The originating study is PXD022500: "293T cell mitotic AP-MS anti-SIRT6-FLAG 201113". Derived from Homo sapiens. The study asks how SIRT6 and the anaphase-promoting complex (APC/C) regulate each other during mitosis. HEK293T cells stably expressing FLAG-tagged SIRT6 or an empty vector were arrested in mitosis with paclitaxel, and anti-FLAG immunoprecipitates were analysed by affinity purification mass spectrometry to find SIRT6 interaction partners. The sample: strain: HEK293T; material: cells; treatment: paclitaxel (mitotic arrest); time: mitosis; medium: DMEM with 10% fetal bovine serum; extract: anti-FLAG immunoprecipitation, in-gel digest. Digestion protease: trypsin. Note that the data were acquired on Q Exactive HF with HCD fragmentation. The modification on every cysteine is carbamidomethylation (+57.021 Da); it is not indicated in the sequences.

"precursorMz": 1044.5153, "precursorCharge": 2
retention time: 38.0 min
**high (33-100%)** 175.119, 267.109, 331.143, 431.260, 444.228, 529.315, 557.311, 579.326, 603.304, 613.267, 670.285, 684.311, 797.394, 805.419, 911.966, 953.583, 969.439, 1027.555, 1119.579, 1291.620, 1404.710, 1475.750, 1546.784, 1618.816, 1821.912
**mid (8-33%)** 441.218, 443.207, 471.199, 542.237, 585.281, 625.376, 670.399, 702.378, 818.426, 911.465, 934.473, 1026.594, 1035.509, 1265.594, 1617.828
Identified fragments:
| m/z | ion |
|---|---|
| 175.119 | y1 |
| 579.326 | y5 |
| 805.419 | y7 |
| 1119.579 | y10 |
| 1291.620 | y12 |
| 1404.710 | y13 |
| 1475.750 | y14 |
| 1546.784 | y15 |
| 1617.828 | y16 |
| 1821.912 | y18 |
| 911.465 | y18++ |
| 267.109 | b2 |
| 471.199 | b4 |
| 542.237 | b5 |
| 613.267 | b6 |
| 684.311 | b7 |
| 797.394 | b8 |
| 969.439 | b10 |
| 1265.594 | b13-H2O |
| 443.207 | a4 |
| 585.281 | a6 |
| 1035.509 | parent-H2O++ |
| 911.966 | y18++ isotope |
Peptide matches:
1. HEGFAAALGDGKEPEGIFSR (99%)
Modifications: none
Calculated mass: 2087.0072 Da
Matched intensity: 63%
From protein: Large ribosomal subunit protein bL20m (MRPL20, Q9BYC9)
Observed mass: 2087.016 Da
Residues whose order the peaks leave open: H1-E2, G3-F4, G9-D10, G11-E13, P14-E15, G16-S19